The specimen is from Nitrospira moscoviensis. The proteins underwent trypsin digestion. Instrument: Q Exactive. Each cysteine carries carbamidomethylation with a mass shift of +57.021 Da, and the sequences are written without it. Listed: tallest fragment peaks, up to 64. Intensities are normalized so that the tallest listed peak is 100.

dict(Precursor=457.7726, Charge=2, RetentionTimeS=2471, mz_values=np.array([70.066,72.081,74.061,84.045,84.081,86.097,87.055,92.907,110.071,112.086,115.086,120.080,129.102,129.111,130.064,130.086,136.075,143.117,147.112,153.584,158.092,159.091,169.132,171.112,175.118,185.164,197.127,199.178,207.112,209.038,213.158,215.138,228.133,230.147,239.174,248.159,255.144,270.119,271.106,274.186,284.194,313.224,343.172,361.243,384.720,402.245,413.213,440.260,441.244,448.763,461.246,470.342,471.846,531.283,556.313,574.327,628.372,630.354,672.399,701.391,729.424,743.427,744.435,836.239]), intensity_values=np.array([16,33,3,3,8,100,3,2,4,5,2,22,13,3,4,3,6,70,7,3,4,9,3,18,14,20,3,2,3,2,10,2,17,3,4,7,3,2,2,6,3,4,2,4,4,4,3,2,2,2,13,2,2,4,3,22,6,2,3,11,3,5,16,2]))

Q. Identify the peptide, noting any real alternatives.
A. GLGLLTNAR (high)

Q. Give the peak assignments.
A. 74.061 [Imm-T]; 86.097 [Imm-L/I]; 87.055 [Imm-N]; 112.086 [Imm-R-NH3]; 129.111 [Imm-R]; 143.117 [a2]; 158.092 [y1-NH3]; 171.112 [b2]; 175.118 [y1]; 197.127 [int(LT-H2O)]; 215.138 [int(LT)]; 228.133 [b3]; 284.194 [int(LGL)]; 343.172 [y3-NH3]; 448.763 [precursor-H2O++]; 461.246 [y4]; 556.313 [y5-H2O]; 574.327 [y5]; 744.435 [y7]

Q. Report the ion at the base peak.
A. The peak at m/z 86.097 is Imm-L/I: the immonium ion of leucine or isoleucine.